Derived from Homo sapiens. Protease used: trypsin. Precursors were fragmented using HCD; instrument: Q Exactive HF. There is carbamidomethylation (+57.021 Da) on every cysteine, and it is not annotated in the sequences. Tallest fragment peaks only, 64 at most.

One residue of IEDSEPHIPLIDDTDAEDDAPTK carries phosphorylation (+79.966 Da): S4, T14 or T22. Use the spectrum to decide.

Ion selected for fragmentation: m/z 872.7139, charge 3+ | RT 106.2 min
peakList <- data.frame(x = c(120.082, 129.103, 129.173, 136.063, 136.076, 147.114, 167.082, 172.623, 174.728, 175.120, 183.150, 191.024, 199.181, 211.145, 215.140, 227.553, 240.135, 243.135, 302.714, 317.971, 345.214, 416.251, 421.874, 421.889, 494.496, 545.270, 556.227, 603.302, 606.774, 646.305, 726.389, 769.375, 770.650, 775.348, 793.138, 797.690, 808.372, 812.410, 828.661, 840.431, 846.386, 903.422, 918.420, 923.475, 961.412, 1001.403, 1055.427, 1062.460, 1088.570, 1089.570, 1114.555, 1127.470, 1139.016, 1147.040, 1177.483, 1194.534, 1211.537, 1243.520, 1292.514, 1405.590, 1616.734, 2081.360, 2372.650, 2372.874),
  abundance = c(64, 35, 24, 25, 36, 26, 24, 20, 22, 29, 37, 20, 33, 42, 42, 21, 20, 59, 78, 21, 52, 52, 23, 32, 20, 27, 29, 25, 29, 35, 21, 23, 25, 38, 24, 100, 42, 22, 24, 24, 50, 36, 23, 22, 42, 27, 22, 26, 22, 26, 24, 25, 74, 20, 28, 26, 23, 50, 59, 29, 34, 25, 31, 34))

Answer: S4 (IEDS[Phospho]EPHIPLIDDTDAEDDAPTK). What is seen for y(15)^2 at 808.372, y(12) at 1292.514 and y(13) at 1405.590 fits S4 and does not fit T14. What is seen for y(3) at 345.214, y(4) at 416.251 and y(12) at 1292.514 fits S4 and does not fit T22.

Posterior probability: 0.99
Peaks accounted for: y(1)-H2O at 129.103, y(1) at 147.114, a(2) at 215.140, b(2) at 243.135, y(3) at 345.214, y(4) at 416.251, b(5)-H3PO4 at 556.227, y(6) at 646.305, y(7) at 775.348, y(15)^2 at 808.372, y(8) at 846.386, b(8)-H3PO4 at 903.422, y(9) at 961.412, b(8) at 1001.403, y(10) at 1062.460, y(11) at 1177.483, b(10) at 1211.537, y(22)-NH3^2 at 1243.520, y(12) at 1292.514, y(13) at 1405.590